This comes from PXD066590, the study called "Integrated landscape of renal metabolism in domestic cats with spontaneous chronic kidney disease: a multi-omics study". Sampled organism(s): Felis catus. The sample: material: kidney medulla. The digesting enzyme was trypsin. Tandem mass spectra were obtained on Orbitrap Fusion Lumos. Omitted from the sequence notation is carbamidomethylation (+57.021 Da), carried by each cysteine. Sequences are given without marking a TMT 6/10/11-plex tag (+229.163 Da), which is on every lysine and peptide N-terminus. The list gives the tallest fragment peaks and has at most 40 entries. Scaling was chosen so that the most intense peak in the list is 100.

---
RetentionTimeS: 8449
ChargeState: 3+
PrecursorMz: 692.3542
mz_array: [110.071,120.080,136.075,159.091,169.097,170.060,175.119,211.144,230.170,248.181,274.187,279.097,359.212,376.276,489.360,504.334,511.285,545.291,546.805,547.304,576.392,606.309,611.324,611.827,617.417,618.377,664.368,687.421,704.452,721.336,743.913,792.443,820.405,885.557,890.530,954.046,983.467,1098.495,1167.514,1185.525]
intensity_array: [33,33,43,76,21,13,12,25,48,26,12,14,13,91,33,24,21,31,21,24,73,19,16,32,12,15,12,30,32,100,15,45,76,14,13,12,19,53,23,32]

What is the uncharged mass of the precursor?
Evaluating 3 × (m/z − 1.00728) gives 2074.041 Da.

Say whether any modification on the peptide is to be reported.
Nope.

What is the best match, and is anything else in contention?
NFDDVYDSWQSIK (very high)

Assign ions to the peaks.
b4 721.336; y1 376.276; imm(W) 159.091; b5 820.405; y3 576.392; b7 1098.495; tag ion 230.170; imm(Y) 136.075; y2 489.360; imm(F) 120.080; y4 704.452; b8 1185.525; y4-NH3 687.421; b8-H2O 1167.514; b3 606.309; b6 983.467; internal YD 279.097; y5 890.530

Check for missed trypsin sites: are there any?
No.